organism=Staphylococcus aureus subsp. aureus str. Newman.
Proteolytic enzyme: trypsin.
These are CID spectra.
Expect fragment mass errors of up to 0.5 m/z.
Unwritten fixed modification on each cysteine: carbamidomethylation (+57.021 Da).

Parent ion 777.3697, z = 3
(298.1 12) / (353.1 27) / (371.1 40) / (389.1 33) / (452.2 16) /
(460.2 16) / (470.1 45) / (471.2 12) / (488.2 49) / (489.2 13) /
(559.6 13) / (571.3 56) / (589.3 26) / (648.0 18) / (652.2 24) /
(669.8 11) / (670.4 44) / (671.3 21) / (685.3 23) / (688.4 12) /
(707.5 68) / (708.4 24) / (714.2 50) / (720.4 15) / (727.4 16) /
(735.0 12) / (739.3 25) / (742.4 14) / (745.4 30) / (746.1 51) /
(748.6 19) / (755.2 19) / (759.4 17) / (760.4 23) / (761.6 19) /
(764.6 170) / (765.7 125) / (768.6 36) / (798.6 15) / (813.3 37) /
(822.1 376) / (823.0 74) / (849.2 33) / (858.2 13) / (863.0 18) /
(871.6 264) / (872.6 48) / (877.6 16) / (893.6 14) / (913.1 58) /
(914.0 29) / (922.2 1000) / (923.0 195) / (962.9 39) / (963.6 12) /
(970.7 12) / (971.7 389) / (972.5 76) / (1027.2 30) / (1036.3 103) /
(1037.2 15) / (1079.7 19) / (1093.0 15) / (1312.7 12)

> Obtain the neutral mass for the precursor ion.
2329.087 Da, i.e. (m/z − 1.00728) × 3.

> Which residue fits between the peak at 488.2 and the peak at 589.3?
The distance between the peaks is 101.1, which fits the residue mass of threonine (T), 101.0.

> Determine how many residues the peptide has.
Residue count: 21.

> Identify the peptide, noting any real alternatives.
DGSEVTVDNPAQMPDRDKIDK
Estimated probability: 0.99

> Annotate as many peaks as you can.
| m/z | ion |
|---|---|
| 371.1 | b4-18 |
| 389.1 | b4 |
| 470.1 | b5-18 |
| 471.2 | b5-18 isotope |
| 488.2 | b5 |
| 489.2 | b5 isotope |
| 571.3 | b6-18 |
| 589.3 | b6 |
| 670.4 | b7-18 |
| 671.3 | b7-18 isotope |
| 707.5 | y12(2+) |
| 739.3 | y20(3+) |
| 764.6 | y13(2+) |
| 822.1 | y14(2+) |
| 871.6 | y15(2+) |
| 913.1 | y16-18(2+) |
| 922.2 | y16(2+) |
| 971.7 | y17(2+) |
| 1036.3 | y18(2+) |

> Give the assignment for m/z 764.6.
m/z: 764.6 | Ion: y13(2+) | Description: the last 13 residues (NPAQMPDRDKIDK), charge 2+

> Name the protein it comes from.
Elongation factor 4 (lepA, A6QHC7), residues 387 to 407.

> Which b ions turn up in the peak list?
b4, b5 and b6.